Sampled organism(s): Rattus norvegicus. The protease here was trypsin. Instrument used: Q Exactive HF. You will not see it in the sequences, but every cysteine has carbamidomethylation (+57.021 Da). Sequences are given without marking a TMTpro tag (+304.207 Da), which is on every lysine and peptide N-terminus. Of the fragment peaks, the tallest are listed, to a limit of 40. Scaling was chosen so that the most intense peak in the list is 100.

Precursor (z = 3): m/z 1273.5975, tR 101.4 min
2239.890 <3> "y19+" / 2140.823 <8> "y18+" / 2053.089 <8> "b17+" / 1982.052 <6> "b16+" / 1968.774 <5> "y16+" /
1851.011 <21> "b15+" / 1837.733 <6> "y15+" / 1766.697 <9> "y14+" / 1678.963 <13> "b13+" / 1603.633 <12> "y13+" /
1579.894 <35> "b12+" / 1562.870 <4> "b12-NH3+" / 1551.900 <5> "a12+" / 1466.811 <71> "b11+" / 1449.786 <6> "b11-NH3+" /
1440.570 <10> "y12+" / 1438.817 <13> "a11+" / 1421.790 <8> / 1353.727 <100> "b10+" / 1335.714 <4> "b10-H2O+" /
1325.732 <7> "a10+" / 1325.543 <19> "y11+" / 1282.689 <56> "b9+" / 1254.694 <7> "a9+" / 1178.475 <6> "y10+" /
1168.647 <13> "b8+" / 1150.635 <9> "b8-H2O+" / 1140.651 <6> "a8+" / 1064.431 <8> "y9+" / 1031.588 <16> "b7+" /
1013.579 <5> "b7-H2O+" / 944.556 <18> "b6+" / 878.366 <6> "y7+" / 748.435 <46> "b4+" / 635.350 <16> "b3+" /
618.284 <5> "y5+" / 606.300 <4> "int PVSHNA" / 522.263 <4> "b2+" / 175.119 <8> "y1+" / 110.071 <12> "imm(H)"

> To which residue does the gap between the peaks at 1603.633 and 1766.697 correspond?
Difference 163.064, in line with tyrosine (Y) (residue mass 163.063).

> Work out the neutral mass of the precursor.
3817.771 Da, the result of (m/z minus 1.00728) times 3.

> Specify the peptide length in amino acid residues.
A total of 31 residues.

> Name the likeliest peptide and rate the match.
1) CGLLPVSHNALLVGDMAYYDFNGEMEQEADR | 99%

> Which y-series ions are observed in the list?
y1, y5, y7, y9, y10, y11, y12, y13, y14, y15, y16, y18 and y19.